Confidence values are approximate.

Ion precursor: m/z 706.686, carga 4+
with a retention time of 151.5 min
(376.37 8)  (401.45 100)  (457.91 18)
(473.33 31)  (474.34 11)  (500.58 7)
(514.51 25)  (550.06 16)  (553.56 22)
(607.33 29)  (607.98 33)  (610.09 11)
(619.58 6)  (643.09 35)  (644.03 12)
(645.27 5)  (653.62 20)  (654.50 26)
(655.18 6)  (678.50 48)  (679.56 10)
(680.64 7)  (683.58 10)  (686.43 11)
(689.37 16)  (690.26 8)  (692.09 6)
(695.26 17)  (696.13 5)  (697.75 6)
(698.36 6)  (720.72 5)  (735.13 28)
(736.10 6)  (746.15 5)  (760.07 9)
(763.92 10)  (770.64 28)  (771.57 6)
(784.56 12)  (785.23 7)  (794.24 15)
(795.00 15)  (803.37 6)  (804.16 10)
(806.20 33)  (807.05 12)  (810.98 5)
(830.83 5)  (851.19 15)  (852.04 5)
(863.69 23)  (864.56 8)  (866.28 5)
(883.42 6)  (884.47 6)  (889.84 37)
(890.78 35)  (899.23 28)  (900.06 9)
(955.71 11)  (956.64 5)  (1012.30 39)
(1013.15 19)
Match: (tmt)-K(tmt)VDIIADAAYSIFQK(tmt)PK(tmt) (confidence 0.99)
Calculated monoisotopic mass: 2822.7081 Da
Explained intensity: 59%
Cleavages seen: 13 of 16
From protein: Hydroxysteroid dehydrogenase-like protein 2 (HSDL2, Q6YN16)
Protein positions: 220-236
Residues the ladder does not order: K1-V2, F13-K15
Fragment assignments: y1+ at 376.37, b3++ at 401.45, b4++ at 457.91, y2+ at 473.33, y2+ iso1 at 474.34, b5++ at 514.51, b6++ at 550.06, y5++ at 553.56, b7++ at 607.33, y6++ at 610.09, b8++ at 643.09, y7++ at 653.62, b9++ at 678.50, b2+ at 686.43, y8++ at 735.13, b10++ at 760.07, y9++ at 770.64, b3-NH3+ or b15+++ at 784.56, b11++ at 803.37, y10++ at 806.20, b12-H2O++ at 851.19, y11++ at 863.69, y12++ at 899.23, y13++ at 955.71, y14++ at 1012.30

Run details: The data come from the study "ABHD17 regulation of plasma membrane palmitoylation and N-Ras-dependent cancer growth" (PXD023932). The sample was sourced from Homo sapiens. Recorded for this sample: strain: OCI-AML3; material: cells. Digestion of the proteins employed trypsin. The data were collected using CID fragmentation. Fragment m/z values are accurate only to about 0.5.